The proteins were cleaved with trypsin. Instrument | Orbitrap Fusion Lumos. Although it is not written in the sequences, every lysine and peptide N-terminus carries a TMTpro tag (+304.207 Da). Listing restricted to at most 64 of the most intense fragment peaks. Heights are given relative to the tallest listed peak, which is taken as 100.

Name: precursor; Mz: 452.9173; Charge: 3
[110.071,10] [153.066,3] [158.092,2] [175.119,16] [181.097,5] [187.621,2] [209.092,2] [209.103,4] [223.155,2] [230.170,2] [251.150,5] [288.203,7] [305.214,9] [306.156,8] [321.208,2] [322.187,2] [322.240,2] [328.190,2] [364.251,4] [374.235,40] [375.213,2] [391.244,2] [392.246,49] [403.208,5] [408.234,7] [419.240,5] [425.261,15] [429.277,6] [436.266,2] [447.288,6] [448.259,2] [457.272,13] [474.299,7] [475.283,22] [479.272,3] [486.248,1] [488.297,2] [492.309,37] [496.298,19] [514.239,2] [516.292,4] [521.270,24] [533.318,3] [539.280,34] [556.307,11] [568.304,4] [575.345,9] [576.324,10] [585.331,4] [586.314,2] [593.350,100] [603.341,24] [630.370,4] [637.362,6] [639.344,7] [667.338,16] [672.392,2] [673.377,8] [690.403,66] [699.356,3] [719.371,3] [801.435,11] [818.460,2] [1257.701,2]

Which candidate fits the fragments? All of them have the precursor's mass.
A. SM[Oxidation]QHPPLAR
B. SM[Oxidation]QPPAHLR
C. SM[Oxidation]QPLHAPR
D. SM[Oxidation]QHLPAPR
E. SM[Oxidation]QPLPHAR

B, which is SM[Oxidation]QPPAHLR. Number of matched b and y ions: 7 for A, 10 for B, 7 for C, 6 for D and 8 for E.

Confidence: 99%
Ions assigned: 110.071 [immonium H]; 158.092 [y1-NH3]; 175.119 [y1]; 209.103 [internal-AH]; 223.155 [internal-HL-CO]; 251.150 [internal-HL]; 288.203 [y2]; 305.214 [cleaved tag]; 306.156 [internal-PAH]; 322.187 [internal-AHL]; 364.251 [a1]; 392.246 [b1]; 403.208 [internal-PPAH]; 408.234 [y3-NH3]; 419.240 [internal-PAHL]; 425.261 [y3]; 475.283 [b2-CH4SO]; 479.272 [y4-NH3]; 496.298 [y4]; 516.292 [internal-PPAHL]; 521.270 [b2-H2O]; 539.280 [b2]; 576.324 [y5-NH3]; 593.350 [y5]; 603.341 [b3-CH4SO]; 639.344 [a3]; 667.338 [b3]; 673.377 [y6-NH3]; 690.403 [y6]; 801.435 [y7-NH3]; 818.460 [y7]